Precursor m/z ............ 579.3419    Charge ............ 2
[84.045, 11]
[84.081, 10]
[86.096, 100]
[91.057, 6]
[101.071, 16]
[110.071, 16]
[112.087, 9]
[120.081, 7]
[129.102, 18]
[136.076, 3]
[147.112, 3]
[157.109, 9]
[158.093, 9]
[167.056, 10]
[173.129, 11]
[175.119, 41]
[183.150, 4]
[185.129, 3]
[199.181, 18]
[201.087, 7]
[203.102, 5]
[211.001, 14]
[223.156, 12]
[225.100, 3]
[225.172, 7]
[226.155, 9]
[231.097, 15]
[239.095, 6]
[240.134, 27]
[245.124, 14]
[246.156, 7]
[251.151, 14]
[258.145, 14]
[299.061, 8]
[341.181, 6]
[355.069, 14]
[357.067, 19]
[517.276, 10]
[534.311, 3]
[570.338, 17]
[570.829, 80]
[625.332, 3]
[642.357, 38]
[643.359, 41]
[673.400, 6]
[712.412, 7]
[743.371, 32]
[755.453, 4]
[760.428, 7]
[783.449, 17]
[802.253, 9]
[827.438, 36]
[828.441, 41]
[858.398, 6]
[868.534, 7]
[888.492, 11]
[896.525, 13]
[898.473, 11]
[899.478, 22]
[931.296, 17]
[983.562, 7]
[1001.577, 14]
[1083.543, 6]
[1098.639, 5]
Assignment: RIQSGLGALSR - secure, 99%
Modified residues: none; Formula: C48H88N18O15; Calculated monoisotopic mass: 1156.6677 Da; Intensity explained: 45%; Bonds covered: 8 of 10; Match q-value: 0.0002; Neutral mass: 1156.669 Da; Order not fixed by the main ion series: G5-G7
Peak identities:
mz,ion
84.045,immonium Q-NH3
86.096,immonium L/I
101.071,immonium Q
112.087,immonium R-NH3
157.109,y1-H2O
158.093,y1-NH3
175.119,y1
240.134,int(SGL-H2O)
245.124,y2-NH3
258.145,int(SGL)
570.338,prec-H2O 2+
570.829,prec-NH3 2+
673.400,y7
712.412,b7
755.453,a8
760.428,y8
783.449,b8
868.534,a9
888.492,y9
896.525,b9
983.562,b10
1001.577,y10

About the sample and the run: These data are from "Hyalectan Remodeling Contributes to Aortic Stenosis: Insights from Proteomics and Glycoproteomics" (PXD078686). Organism of origin: Homo sapiens. Conditions of this sample: material: aortic valve leaflet; extract: 4 M guanidine hydrochloride extract (core matrisome), deglycosylated. The digestion used trypsin. Tandem mass spectra were obtained on Q Exactive HF by means of HCD fragmentation.